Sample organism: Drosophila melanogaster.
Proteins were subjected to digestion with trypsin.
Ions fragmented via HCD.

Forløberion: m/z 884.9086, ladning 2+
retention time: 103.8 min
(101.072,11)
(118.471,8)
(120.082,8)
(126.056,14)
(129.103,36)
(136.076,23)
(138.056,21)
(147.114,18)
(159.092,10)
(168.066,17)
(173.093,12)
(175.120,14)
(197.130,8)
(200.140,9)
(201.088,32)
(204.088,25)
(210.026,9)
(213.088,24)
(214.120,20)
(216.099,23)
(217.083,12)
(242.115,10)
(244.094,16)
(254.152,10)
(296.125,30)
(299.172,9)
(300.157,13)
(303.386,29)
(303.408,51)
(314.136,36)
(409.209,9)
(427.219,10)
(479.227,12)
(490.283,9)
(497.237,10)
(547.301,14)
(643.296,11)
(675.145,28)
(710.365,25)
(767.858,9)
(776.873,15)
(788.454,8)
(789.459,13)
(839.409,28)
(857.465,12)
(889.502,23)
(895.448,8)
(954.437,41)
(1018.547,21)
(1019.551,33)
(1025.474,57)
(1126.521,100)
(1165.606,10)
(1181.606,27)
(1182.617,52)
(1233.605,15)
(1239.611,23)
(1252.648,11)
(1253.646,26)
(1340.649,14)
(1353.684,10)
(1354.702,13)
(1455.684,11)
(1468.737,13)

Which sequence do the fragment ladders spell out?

For precursor m/z 884.9086 and charge 2+: neutral mass 1767.803 Da.

y-ion ladder, read starting at the C-terminus, from H2O plus a proton (19.018):
y1 175.120: +156.102 = R
y(n) 490.283: +315.163 = an unassigned stretch
y(n) 547.301: +57.018 = G
y(n) 710.365: +163.064 = Y
y(n) 839.409: +129.044 = E
y(n) 954.437: +115.028 = D
y(n) 1025.474: +71.037 = A
y(n) 1126.521: +101.047 = T
y(n) 1239.611: +113.090 = L/I
y(n) 1340.649: +101.038 = T
y(n) 1455.684: +115.035 = D
From the final y ion to the full peptide (MH+): 313.13 = an unassigned stretch

b series read N-terminus first; origin at a proton (1.007):
b2 217.083: +216.076 = a gap consistent with D + T, or E + S
b3 314.136: +97.053 = P
b(n) 643.296: +329.160 = an unassigned stretch

Partial sequence: [gap 216.076]PDTLTADEYG[gap 315.163]R. L = Leu or Ile.

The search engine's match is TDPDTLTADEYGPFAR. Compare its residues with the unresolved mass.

216.076 Da is TD, whose residues add up to 216.075.
315.163 Da is PFA, whose residues add up to 315.158.
Its calculated mass is 1767.795 Da, and the precursor gives 1767.803.

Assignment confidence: 0.99
Interpreted peaks: 1126.521 y10; 1025.474 y9; 954.437 y8; 314.136 b3; 296.125 b3-18; 839.409 y7; 710.365 y6; 136.076 Imm-Y; 1239.611 y11; 776.873 y14^2; 1340.649 y12; 175.120 y1; 547.301 y5; 217.083 b2; 643.296 b6; 1455.684 y13; 427.219 internal-PDTL; 767.858 y14-18^2; 490.283 y4; 120.082 Imm-F
Likely also present: EAVNTAYETTLQEGLK, charge 2, m/z 883.95; its peaks: 147.114 y1; 201.088 b2; 300.157 b3; 788.454 y7; 889.502 y8; 1018.547 y9; 1181.606 y10; 1252.648 y11